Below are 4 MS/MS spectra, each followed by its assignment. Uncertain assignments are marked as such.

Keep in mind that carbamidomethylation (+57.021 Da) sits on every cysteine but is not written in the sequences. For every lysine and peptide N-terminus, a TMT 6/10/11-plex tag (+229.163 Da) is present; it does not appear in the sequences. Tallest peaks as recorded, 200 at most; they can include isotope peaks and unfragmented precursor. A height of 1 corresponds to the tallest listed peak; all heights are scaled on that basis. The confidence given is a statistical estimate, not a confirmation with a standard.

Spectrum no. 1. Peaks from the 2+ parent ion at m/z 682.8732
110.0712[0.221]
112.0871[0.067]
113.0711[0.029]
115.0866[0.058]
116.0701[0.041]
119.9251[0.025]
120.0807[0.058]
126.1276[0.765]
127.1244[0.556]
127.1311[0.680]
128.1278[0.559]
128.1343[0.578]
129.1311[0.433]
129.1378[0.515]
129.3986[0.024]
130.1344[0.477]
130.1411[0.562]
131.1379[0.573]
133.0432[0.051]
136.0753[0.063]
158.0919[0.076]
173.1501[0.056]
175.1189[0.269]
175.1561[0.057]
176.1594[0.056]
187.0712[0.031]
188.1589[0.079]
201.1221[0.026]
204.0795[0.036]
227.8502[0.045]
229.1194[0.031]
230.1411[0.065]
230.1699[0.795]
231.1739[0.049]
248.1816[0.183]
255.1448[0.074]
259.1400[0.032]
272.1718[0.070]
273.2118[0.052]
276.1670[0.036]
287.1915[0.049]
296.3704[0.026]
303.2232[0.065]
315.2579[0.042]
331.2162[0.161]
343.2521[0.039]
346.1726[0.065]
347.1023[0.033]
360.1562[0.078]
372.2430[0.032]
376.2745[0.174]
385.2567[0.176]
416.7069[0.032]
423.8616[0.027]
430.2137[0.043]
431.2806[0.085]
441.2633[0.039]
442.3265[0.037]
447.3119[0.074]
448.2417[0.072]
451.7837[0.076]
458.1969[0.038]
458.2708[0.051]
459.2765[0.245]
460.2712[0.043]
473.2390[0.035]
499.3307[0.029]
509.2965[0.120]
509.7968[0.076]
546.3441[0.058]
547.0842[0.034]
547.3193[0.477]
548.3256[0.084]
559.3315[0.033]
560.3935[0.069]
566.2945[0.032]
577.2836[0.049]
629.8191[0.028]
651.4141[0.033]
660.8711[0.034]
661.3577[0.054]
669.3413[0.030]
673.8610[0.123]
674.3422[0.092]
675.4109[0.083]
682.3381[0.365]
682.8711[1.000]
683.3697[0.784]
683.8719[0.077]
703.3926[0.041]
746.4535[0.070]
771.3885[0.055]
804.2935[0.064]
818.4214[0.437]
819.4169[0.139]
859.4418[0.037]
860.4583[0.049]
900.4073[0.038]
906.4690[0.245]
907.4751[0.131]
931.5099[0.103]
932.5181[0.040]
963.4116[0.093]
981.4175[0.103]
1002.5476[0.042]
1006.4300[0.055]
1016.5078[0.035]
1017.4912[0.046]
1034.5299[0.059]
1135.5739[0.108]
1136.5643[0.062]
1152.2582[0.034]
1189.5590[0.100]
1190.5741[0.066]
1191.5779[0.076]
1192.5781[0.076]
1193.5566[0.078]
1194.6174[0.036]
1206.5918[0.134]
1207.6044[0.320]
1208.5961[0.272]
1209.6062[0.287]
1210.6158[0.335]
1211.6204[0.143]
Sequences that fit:
1. TQPFDLASTR (0.99)
Matched intensity: 64%
Annotated peaks: precursor++ (682.87) | cleaved tag (230.17) | precursor++ iso1 (683.37) | reporter ion (126.13) | reporter ion (127.13) | reporter ion (128.13) | reporter ion (131.14) | reporter ion (130.14) | reporter ion (128.13) | reporter ion (127.12) | reporter ion (129.14) | reporter ion (130.13) | y5 (547.32) | b5 (818.42) | reporter ion (129.13) | y1 (175.12) | y8 (906.47) | b2 (459.28) | b1 (331.22) | y8 iso1 (907.48) | precursor-H2O++ (673.86) | b6 (931.51) | a2 (431.28) | y5 iso1 (548.33) | PFD internal (360.16) | precursor++ iso2 (683.87) | y1-NH3 (158.09) | R-NH3 immonium (112.09) | a1 (303.22) | y3-NH3 (346.17) | y9 (1034.53) | F immonium (120.08) | cleaved tag iso1 (231.17) | y9-NH3 (1017.49) | b7 (1002.55) | b4 (703.39) | b6 iso1 (932.52) | b2-H2O (441.26) | y2 (276.17) | y9-H2O (1016.51) | PFDL internal (473.24) | y2-NH3 (259.14)

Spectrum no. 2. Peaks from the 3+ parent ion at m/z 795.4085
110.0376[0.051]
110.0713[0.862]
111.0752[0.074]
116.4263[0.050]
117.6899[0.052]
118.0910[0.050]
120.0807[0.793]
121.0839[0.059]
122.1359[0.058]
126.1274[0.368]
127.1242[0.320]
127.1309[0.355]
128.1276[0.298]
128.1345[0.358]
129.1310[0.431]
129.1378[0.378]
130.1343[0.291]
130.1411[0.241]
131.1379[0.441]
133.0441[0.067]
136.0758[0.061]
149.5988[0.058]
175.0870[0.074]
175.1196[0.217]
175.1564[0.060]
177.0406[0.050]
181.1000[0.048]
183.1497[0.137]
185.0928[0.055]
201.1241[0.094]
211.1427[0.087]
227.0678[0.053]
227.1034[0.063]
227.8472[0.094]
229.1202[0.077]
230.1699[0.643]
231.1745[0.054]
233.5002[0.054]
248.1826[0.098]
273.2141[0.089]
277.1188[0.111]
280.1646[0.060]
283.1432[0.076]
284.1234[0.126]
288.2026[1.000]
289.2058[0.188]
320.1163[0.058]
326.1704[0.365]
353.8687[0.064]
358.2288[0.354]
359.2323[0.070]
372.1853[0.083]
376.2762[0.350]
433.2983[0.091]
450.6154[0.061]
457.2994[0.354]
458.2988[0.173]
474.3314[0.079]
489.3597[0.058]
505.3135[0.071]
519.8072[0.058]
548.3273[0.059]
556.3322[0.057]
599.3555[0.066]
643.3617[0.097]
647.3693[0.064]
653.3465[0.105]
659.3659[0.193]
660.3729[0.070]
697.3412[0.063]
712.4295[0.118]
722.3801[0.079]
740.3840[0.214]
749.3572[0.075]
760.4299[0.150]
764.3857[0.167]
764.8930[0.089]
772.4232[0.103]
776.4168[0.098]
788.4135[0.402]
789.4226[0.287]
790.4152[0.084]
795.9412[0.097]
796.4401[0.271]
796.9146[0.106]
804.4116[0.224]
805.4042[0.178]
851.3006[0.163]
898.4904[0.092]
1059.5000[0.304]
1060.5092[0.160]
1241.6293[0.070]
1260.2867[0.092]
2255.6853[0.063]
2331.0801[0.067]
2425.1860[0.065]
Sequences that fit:
1. QVW[Oxidation]EPLQDTEH[Oxidation]LIMDLR (0.20)
2. QVW[Oxidation]EPLQDTEHLIM[Oxidation]DLR (0.10)
3. QVW[Oxidation]EP[Oxidation]LQDTEHLIMDLR (0.10)
Same sequence; the site is what is uncertain.
Annotated peaks (top candidate): y2 (288.20) | H immonium (110.07) | cleaved tag (230.17) | reporter ion (131.14) | reporter ion (129.13) | b4 (788.41) | reporter ion (129.14) | reporter ion (126.13) | reporter ion (128.13) | reporter ion (127.13) | b1 (358.23) | b2 (457.30) | reporter ion (127.12) | reporter ion (128.13) | reporter ion (130.13) | b4 iso1 (789.42) | reporter ion (130.14) | y1 (175.12) | b3 (659.37) | y2 iso1 (289.21) | b2 iso1 (458.30) | y6 (760.43) | H immonium iso1 (111.08) | b1 iso1 (359.23) | b3 iso1 (660.37) | b8 (1241.63) | cleaved tag iso1 (231.17)

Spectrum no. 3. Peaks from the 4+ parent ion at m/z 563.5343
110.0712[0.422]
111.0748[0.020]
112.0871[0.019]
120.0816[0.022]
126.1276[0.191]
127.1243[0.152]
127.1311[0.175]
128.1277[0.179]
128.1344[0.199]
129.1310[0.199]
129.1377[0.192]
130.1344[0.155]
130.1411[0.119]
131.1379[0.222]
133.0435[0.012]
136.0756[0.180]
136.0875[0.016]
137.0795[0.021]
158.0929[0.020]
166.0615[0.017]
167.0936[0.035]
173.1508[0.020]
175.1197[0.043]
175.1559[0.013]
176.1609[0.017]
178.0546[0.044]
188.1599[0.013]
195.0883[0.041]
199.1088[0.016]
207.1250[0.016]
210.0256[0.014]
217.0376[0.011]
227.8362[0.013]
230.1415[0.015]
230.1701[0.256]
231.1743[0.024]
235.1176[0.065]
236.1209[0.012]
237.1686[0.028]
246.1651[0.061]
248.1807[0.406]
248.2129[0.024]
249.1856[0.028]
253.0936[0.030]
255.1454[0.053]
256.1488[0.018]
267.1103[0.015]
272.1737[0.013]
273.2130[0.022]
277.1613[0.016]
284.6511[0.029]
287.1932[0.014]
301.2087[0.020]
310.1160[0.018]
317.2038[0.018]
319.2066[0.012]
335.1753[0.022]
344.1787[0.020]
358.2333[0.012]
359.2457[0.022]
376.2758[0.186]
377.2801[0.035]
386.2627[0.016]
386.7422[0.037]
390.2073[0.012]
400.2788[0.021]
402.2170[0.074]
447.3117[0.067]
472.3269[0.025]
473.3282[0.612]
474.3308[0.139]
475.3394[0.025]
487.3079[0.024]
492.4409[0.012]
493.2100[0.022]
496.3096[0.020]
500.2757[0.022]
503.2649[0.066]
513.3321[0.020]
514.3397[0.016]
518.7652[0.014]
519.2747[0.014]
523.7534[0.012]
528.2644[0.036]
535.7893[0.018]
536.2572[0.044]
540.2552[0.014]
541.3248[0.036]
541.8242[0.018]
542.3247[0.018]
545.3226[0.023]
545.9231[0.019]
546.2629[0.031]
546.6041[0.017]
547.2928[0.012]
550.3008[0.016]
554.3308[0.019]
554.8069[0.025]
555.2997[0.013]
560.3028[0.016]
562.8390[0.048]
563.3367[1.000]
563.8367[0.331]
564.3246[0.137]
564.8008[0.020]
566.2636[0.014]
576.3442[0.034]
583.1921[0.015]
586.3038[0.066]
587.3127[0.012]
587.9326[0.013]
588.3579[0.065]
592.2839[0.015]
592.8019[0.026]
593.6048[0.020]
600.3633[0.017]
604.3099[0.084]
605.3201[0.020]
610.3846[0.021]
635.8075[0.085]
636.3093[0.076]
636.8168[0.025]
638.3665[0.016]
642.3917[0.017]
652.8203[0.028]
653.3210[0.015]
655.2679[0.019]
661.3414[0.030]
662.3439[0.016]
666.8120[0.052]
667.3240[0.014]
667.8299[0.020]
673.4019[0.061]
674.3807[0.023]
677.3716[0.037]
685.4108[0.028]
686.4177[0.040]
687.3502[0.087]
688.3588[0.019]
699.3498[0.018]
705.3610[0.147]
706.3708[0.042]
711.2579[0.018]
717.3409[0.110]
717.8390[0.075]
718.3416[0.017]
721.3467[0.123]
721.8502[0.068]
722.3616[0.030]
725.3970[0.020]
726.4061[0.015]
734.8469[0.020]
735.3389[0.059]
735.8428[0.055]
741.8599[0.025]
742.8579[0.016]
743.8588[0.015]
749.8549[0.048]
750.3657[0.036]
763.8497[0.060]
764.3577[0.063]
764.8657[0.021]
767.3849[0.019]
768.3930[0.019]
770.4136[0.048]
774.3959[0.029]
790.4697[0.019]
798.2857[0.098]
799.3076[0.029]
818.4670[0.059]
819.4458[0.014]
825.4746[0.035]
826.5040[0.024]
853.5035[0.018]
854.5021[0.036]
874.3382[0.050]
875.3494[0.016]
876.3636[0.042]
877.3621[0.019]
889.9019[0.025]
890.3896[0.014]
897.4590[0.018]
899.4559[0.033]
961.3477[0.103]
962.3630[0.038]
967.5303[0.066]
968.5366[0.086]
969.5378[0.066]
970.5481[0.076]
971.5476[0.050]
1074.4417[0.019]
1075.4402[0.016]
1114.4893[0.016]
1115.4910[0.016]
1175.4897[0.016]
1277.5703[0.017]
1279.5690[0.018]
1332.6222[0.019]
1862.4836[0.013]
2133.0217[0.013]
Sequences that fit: unassigned

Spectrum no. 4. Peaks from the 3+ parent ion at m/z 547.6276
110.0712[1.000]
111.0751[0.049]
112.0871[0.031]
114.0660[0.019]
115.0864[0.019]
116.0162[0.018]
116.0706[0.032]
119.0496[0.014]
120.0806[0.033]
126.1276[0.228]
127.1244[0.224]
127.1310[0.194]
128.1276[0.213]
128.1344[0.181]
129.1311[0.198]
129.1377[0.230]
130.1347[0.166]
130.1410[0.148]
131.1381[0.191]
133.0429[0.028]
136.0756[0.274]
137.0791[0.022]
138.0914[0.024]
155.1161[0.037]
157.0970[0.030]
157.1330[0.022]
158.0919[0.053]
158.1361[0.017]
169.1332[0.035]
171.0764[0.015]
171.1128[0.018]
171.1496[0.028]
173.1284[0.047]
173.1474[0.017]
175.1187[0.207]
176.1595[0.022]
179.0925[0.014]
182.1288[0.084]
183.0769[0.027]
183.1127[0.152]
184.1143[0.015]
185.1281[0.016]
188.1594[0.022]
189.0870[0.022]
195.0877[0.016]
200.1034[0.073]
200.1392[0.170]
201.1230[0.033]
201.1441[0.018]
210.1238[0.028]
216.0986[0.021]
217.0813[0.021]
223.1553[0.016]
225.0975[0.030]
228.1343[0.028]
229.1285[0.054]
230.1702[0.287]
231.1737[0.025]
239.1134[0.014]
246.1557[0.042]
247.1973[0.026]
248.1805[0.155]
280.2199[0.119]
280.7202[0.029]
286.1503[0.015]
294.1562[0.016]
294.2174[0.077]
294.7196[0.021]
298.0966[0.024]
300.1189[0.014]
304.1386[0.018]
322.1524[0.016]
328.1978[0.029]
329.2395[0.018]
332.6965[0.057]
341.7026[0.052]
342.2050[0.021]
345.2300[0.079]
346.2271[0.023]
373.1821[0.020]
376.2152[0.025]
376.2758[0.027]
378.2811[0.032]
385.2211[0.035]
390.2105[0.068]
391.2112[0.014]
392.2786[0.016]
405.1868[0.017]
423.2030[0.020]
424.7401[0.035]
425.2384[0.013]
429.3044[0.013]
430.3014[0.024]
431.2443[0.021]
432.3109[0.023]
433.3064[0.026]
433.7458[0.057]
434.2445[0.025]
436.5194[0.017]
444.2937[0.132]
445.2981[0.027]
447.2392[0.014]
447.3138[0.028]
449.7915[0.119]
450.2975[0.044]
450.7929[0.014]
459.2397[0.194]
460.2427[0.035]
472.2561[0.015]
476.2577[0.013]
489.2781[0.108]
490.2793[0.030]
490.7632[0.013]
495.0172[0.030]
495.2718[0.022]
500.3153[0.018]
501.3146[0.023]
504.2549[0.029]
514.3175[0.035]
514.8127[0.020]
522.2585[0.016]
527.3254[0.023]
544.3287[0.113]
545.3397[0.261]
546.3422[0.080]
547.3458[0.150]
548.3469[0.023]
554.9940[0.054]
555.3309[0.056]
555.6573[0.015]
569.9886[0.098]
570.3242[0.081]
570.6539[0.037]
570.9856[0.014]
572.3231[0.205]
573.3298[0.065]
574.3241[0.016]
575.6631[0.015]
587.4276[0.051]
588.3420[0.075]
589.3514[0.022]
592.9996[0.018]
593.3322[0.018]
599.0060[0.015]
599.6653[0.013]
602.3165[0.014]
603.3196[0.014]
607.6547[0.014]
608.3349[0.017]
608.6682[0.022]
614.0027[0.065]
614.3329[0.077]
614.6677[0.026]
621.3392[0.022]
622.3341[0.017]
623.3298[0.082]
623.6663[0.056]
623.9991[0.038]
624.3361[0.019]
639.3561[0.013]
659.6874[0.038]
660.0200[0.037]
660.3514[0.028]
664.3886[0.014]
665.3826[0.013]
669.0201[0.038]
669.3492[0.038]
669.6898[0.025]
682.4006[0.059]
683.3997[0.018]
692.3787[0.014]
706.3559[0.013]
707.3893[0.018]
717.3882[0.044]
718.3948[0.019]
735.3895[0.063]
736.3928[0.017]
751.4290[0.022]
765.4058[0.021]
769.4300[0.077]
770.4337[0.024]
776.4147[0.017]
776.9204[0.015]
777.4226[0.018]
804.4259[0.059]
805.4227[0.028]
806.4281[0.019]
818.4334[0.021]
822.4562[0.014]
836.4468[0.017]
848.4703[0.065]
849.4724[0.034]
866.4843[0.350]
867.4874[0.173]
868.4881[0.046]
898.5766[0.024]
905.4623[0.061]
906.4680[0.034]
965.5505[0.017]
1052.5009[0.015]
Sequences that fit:
1. DNIYTSEVVSQR as its M+1 isotope (0.90)
Matched intensity: 38%
Annotated peaks: cleaved tag (230.17) | Y immonium (136.08) | reporter ion (129.14) | reporter ion (126.13) | reporter ion (127.12) | reporter ion (128.13) | y1 (175.12) | b3 (572.32) | reporter ion (129.13) | reporter ion (127.13) | b2 (459.24) | reporter ion (131.14) | reporter ion (128.13) | reporter ion (130.13) | reporter ion (130.14) | a3 (544.33) | y4 (489.28) | y5 (588.34) | y3 (390.21) | b3 iso1 (573.33) | b4 (735.39) | y8 (905.46) | y7 (804.43) | y1-NH3 (158.09) | y6 (717.39) | b2 iso1 (460.24) | y8 iso1 (906.47) | R-NH3 immonium (112.09) | y4 iso1 (490.28) | y7 iso1 (805.42) | cleaved tag iso1 (231.17) | Y immonium iso1 (137.08) | b5-H2O (818.43) | a2 (431.24) | y3-NH3 (373.18) | y7 iso2 (806.43) | y6 iso1 (718.39) | a4 (707.39) | b4 iso1 (736.39) | b5 (836.45) | y4-NH3 (472.26) | b7 (1052.50) | y2-NH3 (286.15) | y3 iso1 (391.21)

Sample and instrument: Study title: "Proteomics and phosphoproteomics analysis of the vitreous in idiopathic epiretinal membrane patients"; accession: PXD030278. The material is from Homo sapiens. Experimental condition: material: vitreous humor. Digestion enzyme: trypsin. The instrument was Orbitrap Exploris 480, and the fragmentation method was HCD.